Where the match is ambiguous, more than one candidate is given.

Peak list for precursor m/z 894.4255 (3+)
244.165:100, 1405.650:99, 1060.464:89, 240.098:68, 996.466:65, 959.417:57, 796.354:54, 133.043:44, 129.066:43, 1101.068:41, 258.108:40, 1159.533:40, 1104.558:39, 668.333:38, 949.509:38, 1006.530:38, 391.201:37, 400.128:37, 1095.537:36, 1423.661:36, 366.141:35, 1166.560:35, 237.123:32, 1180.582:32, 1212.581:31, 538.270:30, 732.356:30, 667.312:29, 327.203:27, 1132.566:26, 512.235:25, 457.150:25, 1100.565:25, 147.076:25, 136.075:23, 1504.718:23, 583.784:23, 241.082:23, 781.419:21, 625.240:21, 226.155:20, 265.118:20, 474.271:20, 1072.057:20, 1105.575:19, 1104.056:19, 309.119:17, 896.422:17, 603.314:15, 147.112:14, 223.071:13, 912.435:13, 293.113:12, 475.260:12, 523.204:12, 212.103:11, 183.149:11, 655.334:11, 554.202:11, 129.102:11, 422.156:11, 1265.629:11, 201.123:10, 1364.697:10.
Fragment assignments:
147.112,y1
244.165,y2
391.201,y3
538.270,y4
667.312,y5
796.354,y6
959.417,y7
1060.464,y8
1159.533,y9
1104.056,y19++
1132.566,y20++
1212.581,y21++
258.108,b2
912.435,b8
1423.661,b13
129.102,y1-H2O
226.155,y2-H2O
327.203,y3-CH4SO
474.271,y4-CH4SO
603.314,y5-CH4SO
732.356,y6-CH4SO
996.466,y8-CH4SO
1072.057,y19-CH4SO++
1095.537,y19-NH3++
1100.565,y20-CH4SO++
1180.582,y21-CH4SO++
240.098,b2-H2O
241.082,b2-NH3
400.128,b3-H2O
457.150,b4-H2O
554.202,b5-H2O
625.240,b6-H2O
1104.558,b10-H2O
1405.650,b13-H2O
1504.718,b14-H2O
201.123,VT internal
237.123,TY-CO internal
265.118,TY internal
293.113,YE internal
422.156,YEE internal
512.235,PIEGD internal
523.204,TYEE internal
133.043,imm(C(cam))
136.075,imm(Y)
1101.068,y20-CH4SO++ M+1
Leading candidate: EQC[+57.0215]GPALRPIEGDVVTYEEFM[+15.9949]PK
Est. probability: 99%
Next best: none
Calculated monoisotopic mass: 2680.2513 Da | Error: +1.3 ppm | Matched intensity: 78%

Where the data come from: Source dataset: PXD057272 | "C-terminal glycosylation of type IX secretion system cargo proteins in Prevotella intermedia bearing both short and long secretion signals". Sample origin: Prevotella intermedia ATCC 25611 = DSM 20706. Sample details: strain: ATCC 25611; medium: brain-heart infusion and tryptic soy broth with hemin, vitamin K and cysteine; time: 24 h growth. The peptides result from digestion with trypsin. Mass spectrometer used: Orbitrap Fusion Lumos.